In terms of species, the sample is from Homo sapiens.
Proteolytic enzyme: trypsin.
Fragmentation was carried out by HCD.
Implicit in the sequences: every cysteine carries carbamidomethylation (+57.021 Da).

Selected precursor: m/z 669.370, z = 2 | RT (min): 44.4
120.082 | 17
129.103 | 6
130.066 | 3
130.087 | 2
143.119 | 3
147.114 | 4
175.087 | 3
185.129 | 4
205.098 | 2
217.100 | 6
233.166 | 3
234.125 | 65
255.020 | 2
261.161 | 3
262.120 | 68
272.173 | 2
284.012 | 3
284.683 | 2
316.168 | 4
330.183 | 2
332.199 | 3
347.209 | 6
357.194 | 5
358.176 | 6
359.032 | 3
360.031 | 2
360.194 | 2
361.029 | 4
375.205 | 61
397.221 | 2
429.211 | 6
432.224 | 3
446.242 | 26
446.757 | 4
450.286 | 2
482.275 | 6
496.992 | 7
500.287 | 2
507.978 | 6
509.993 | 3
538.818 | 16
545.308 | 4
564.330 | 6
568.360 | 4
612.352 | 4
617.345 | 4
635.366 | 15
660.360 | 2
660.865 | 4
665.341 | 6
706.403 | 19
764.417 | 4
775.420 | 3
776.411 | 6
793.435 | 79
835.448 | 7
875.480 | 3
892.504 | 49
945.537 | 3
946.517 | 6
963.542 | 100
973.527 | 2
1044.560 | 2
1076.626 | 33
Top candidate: NFIAVSAANRFK
Match confidence: 90%
PTMs: none
Elemental formula: C61H96N18O16
Monoisotopic mass: 1336.7252 Da
Protein match: Myosin light chain kinase 2, skeletal/cardiac muscle (MYLK2, Q9H1R3)
Protein positions: 572-583
Protein's organism: Homo sapiens
Observed mass: 1336.725 Da
Stretches of unproven order: none
Ion assignments: y1 147.114, y3 450.286, y4 564.330, y5 635.366, y6 706.403, y7 793.435, y7^2 397.221, y8 892.504, y8^2 446.757, y9 963.542, y9^2 482.275, y10 1076.626, y10^2 538.818, y11^2 612.352, b2 262.120, b3 375.205, b4 446.242, b5 545.308, b10 1044.560, y1-H2O 129.103, y1-NH3 130.087, y7-H2O 775.420, y7-NH3 776.411, y8-NH3 875.480, y9-H2O 945.537, y9-NH3 946.517, b3-H2O 357.194, b3-NH3 358.176, a2 234.125, a3 347.209, p-NH3^2 660.865, int. IA 185.129, int. FI-CO 233.166, int. FI 261.161, int. FIA 332.199, F immonium 120.082